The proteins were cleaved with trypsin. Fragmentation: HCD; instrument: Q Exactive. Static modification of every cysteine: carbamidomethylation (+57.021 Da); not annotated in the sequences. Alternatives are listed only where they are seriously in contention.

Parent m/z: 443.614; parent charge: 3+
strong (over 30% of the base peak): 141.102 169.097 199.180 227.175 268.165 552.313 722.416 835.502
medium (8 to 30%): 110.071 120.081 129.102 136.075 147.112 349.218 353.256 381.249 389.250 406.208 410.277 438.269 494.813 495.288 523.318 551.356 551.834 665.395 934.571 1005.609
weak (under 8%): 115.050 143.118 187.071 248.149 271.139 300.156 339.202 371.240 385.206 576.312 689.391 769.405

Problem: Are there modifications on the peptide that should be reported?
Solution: Yes. Modification list: a diglycine remnant of ubiquitin on K10.

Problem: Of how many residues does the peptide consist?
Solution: The peptide has 11 residues.

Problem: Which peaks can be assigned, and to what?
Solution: 147.112 y1 +K; 389.250 y2 +K[GG]; 552.313 y3 +Y; 665.395 y4 +L; 722.416 y5 +G; 835.502 y6 +L; 934.571 y7 +V; 1005.609 y8 +A; 551.834 y9^2+ +P; 227.175 b2 +LL; 129.102 y1-H2O; 371.240 y2-H2O; 199.180 a2; 141.102 int PA-CO; 169.097 int PA; 268.165 int PAV; 381.249 int LPAV; 406.208 int YK[GG]; 438.269 int PAVLG; 551.356 int PAVLGL; 576.312 int GLYK[GG]; 136.075 immonium Y

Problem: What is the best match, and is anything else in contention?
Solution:
1. LLPAVLGLYK[GG]K (near certain, 99%)